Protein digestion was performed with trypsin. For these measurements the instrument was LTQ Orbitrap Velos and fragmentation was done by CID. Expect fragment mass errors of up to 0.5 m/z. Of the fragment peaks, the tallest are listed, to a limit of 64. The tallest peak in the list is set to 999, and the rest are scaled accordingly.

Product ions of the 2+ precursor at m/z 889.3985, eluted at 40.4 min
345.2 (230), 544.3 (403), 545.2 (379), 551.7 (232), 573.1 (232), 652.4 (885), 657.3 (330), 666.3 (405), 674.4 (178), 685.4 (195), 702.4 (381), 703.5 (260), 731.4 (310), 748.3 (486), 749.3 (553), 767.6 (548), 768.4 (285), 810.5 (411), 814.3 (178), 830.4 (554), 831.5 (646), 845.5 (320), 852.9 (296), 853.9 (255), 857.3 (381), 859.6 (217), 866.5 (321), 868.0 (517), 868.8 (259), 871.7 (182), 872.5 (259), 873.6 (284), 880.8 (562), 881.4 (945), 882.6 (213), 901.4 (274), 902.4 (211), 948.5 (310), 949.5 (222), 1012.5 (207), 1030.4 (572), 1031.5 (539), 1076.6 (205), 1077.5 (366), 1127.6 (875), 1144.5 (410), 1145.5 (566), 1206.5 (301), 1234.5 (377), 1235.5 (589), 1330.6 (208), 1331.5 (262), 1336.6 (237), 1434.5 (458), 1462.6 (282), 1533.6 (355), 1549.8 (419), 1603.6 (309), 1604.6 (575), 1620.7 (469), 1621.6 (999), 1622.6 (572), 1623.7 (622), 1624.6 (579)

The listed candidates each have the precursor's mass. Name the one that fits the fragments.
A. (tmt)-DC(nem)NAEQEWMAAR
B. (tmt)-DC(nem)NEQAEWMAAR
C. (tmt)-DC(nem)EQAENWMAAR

Candidate C, (tmt)-DC(nem)EQAENWMAAR. Matched b and y ions by option: 5 for A, 5 for B and 12 for C.

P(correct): 0.99
Assignments:
m/z 1030.4: b6
m/z 830.4: b4
m/z 748.3: y6
m/z 1144.5: b7
m/z 702.4: b3
m/z 948.5: y8
m/z 1603.6: b11
m/z 873.6: a5
m/z 901.4: b5
m/z 573.1: b2
m/z 345.2: b1
m/z 949.5: y8 isotope
m/z 1330.6: b8
m/z 1012.5: b6-H2O
m/z 1076.6: y9
m/z 674.4: a3